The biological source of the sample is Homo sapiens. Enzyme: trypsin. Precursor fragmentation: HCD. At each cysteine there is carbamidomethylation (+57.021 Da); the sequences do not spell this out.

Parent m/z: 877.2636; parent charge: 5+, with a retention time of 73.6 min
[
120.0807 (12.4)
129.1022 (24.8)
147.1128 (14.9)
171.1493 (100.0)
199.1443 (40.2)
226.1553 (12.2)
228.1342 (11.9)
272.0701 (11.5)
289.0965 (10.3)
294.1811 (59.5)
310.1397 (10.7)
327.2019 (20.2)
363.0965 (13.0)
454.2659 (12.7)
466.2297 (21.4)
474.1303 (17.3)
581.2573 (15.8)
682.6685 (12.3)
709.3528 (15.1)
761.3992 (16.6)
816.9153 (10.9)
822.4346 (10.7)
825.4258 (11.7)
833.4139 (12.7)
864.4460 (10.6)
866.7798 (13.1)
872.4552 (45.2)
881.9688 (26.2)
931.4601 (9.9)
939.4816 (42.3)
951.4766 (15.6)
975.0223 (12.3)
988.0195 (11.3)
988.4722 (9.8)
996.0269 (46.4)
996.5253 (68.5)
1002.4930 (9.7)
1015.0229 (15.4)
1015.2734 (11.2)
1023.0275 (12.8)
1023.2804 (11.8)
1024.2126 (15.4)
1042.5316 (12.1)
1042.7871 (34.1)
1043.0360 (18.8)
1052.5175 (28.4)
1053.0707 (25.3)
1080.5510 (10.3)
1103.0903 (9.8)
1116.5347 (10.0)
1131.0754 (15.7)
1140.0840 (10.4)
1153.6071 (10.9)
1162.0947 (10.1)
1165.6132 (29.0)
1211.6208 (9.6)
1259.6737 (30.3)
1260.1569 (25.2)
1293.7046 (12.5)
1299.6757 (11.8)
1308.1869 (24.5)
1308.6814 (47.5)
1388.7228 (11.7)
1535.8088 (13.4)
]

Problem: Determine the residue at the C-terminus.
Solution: Lysine, K.

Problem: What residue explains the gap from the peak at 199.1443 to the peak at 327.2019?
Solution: The difference is 128.0576, which corresponds to glutamine (Q), residue mass 128.0586.

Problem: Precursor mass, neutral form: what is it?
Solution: With 1.00728 as the proton mass, (m/z − 1.00728) × 5 = 4381.282 Da.

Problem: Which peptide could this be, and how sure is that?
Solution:
- VVQCSDLGLDKVPKDLPPDTTLLDLQNNKITEIKDGDFK - 99%

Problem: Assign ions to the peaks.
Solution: {"120.0807": "immonium F", "129.1022": "y1-H2O", "147.1128": "y1", "171.1493": "a2", "199.1443": "b2", "226.1553": "int(PK)", "228.1342": "int(VQ)", "289.0965": "int(QC)", "294.1811": "y2", "310.1397": "int(PPD)", "327.2019": "b3", "363.0965": "int(CSD)", "454.2659": "int(PKDL)", "466.2297": "y4", "581.2573": "y5", "709.3528": "y6", "761.3992": "y13^2+", "816.9153": "y14-NH3^2+", "822.4346": "y7", "825.4258": "y14^2+", "872.4552": "y23^3+", "881.9688": "y15^2+", "939.4816": "y16^2+", "951.4766": "y8", "996.0269": "y17^2+", "996.5253": "y17^2+ isotope", "1052.5175": "y9", "1080.5510": "b20-H2O^2+", "1103.0903": "y19^2+", "1131.0754": "b21-H2O^2+", "1140.0840": "b21^2+", "1153.6071": "y20^2+", "1165.6132": "y10", "1293.7046": "y11", "1299.6757": "y23-NH3^2+", "1308.1869": "y23^2+", "1308.6814": "y23^2+ isotope"}

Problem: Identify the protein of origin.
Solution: Decorin (DCN, P07585), residues 64 to 102.

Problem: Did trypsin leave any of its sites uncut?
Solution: The enzyme failed to cut after K11, K14, K29 and K34, giving a count of 4.